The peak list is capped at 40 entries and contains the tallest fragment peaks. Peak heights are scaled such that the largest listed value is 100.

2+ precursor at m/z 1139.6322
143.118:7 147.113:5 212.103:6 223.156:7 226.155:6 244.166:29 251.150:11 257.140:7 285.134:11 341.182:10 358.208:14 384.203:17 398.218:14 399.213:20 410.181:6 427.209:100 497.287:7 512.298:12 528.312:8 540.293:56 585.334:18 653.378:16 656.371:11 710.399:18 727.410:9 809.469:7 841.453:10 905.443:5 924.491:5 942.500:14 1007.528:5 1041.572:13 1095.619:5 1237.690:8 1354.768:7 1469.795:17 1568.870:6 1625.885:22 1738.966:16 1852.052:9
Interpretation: [Carbamyl]-VFHLLGVDTLVVTNAAGGLNPK - 99%
Elemental formula: C103H168N28O30
Monoisotopic mass: 2277.2481 Da
Mass error: +0.8 ppm
Cleavages seen: 16 of 21
From protein: Purine nucleoside phosphorylase (PNP, P00491)
Protein positions: 102-123
Stretches of unproven order: V1-H3, T9-V11, G18-L19
Peak annotations: 147.113 = y1; 212.103 = internal NP; 223.156 = internal HL-28; 226.155 = y2-18; 244.166 = y2; 251.150 = internal HL; 257.140 = internal FH-28; 285.134 = internal FH; 341.182 = y3-17; 358.208 = y3; 398.218 = internal FHL; 399.213 = a3; 427.209 = b3; 512.298 = a4; 528.312 = y5; 540.293 = b4; 585.334 = y6; 653.378 = b5; 656.371 = y7; 710.399 = b6; 727.410 = y8; 809.469 = b7; 841.453 = y9; 924.491 = b8; 942.500 = y10; 1007.528 = b9-18; 1041.572 = y11; 1237.690 = b11; 1354.768 = y14; 1469.795 = y15; 1568.870 = y16; 1625.885 = y17; 1738.966 = y18; 1852.052 = y19

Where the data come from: Material from Homo sapiens was analysed. Sample details: clinical group: histologically normal; time: adult; material: CD4+ T cells; extract: basic reversed-phase peptide fractionation; method: basic reversed-phase fractionation, LTQ Orbitrap Elite; fraction: 03. Protein digestion was performed with trypsin. Peptide fragmentation: HCD.